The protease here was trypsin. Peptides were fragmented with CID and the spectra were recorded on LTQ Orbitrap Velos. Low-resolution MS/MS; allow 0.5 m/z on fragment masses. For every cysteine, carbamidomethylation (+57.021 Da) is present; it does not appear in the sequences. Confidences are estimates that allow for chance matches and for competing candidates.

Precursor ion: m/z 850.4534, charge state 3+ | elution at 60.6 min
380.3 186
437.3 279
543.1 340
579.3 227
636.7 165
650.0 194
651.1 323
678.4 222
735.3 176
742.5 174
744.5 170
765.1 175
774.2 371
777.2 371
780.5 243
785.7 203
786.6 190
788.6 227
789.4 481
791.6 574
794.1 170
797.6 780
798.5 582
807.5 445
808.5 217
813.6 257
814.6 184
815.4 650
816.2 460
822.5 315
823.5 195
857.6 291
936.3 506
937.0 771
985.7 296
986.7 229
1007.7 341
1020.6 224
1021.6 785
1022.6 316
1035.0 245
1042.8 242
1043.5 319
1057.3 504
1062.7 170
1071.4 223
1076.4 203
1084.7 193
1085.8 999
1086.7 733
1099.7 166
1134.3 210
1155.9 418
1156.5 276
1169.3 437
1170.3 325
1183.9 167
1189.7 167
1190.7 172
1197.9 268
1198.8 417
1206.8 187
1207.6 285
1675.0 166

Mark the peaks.
380.3 = y(4); 437.3 = y(5) +G; 579.3 = y(7) +AA; 678.4 = y(8) +V; 807.5 = y(9) +E; 1020.6 = y(11) +NV; 789.4 = y(17)^2; 1675.0 = y(18) +P; 1043.5 = b(9); 651.1 = b(12)^2 +AGE; 822.5 = b(15)^2 +TQN; 936.3 = b(17)^2 +VE; 1021.6 = b(19)^2 +VA; 1057.3 = b(20)^2 +A; 1085.8 = b(21)^2 +G; 1134.3 = b(22)^2 +P; 744.5 = b(6)-H2O; 857.6 = b(7)-H2O; 813.6 = b(15)-H2O^2; 780.5 = y(17)-H2O^2 or b(23)^3; 808.5 = y(9) iso1

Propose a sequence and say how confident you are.
R[Label:13C(6)15N(4)]R[Label:13C(6)15N(4)]VENSIPAAGETQNVEVAAGPAGK[Label:13C(6)15N(2)] (prob. 0.99)

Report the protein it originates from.
Spliceosome associated factor 3, U4/U6 recycling protein (SART3, Q15020), residues 645 to 669.

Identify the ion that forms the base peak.
m/z 1085.8 = b(21)^2; the first 21 residues (RRVENSIPAAGETQNVEVAAG), charge 2+.

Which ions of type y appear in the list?
y4, y5, y7, y8, y9, y11, y17 and y18.